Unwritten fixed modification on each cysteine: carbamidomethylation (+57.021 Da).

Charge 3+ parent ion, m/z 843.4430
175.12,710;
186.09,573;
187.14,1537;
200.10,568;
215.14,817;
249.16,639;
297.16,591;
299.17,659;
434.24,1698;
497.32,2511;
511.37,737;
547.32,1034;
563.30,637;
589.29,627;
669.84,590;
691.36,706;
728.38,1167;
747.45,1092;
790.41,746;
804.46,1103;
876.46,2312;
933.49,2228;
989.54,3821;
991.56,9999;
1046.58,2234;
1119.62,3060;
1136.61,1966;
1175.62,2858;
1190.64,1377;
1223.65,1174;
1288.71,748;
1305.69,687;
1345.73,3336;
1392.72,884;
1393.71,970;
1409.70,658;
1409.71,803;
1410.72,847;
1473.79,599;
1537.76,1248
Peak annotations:
| m/z | ion |
|---|---|
| 175.12 | y1 |
| 434.24 | y4 |
| 547.32 | y5 |
| 747.45 | y7 |
| 991.56 | y9 |
| 1119.62 | y10 |
| 1190.64 | y11 |
| 1305.69 | y12 |
| 1392.72 | y13 |
| 876.46 | b9 |
| 989.54 | b10 |
| 1136.61 | b11 |
| 1223.65 | b12 |
| 669.84 | b13++ |
| 1409.71 | b14 |
| 1537.76 | b15 |
| 186.09 | QG internal |
| 200.10 | AQ internal |
| 297.16 | PAQ internal |
| 1410.72 | b14 M+1 |
Putative peptide: KAPAQGPPEIFSDAQFPSLLSTAR
Estimated confidence: highly likely
Modified residues: none
Chemical formula: C114H178N30O35
Monoisotopic mass: 2527.3071 Da
Bonds covered: 11 of 23
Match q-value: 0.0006
Species: Danio rerio
Precursor neutral mass: 2527.307 Da
Order not fixed by the main ion series: K1-E9, F16-P17, S18-L19, S21-A23

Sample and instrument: The sample analysed here came from Danio rerio. Sample details: material: regenerating mandible tissue. Proteins were proteolysed with trypsin. The data come from Q Exactive HF. These are deconvoluted peaks, so an ion of higher charge, the precursor included, can appear at its 1+ m/z.